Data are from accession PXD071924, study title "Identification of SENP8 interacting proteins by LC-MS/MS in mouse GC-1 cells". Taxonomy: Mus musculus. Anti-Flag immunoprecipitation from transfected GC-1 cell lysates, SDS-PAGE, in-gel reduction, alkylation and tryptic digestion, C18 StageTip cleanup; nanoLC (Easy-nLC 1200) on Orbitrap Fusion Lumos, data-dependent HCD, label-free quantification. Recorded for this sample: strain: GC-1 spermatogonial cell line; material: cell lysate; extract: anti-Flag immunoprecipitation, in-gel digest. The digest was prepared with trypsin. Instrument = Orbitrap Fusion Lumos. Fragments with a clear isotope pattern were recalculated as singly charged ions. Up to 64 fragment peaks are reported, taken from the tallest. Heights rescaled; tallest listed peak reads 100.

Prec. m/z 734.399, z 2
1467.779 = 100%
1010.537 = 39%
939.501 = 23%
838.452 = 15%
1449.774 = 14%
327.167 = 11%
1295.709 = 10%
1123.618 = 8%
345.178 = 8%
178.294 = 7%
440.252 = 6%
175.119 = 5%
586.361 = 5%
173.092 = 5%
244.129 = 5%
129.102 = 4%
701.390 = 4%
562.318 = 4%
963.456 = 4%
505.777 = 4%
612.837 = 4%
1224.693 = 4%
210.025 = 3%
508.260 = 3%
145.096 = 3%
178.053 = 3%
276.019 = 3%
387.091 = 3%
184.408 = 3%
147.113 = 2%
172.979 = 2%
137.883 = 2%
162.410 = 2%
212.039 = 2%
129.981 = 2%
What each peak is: 175.119 y1 | 586.361 y5 | 701.390 y6 | 838.452 y7 | 939.501 y8 | 1010.537 y9 | 505.777 y9^2 | 1123.618 y10 | 562.318 y10^2 | 612.837 y11^2 | 1295.709 y12 | 173.092 b2 | 244.129 b3 | 345.178 b4 | 327.167 b4-18 | 440.252 b5-18 | 145.096 a2
Ranked matches:
- TAATIATHDLQAVR | 0.99
Modified residues: none
Molecular formula: C62H106N20O21
Theoretical neutral mass: 1466.7841 Da
Bonds covered: 9 of 13
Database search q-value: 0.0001
Source protein: Leucine-rich repeat-containing protein 47 (Lrrc47, Q505F5)
Protein's organism: Mus musculus
Neutral mass: 1466.783 Da
Residues the ladder does not order: T1-A2, L10-V13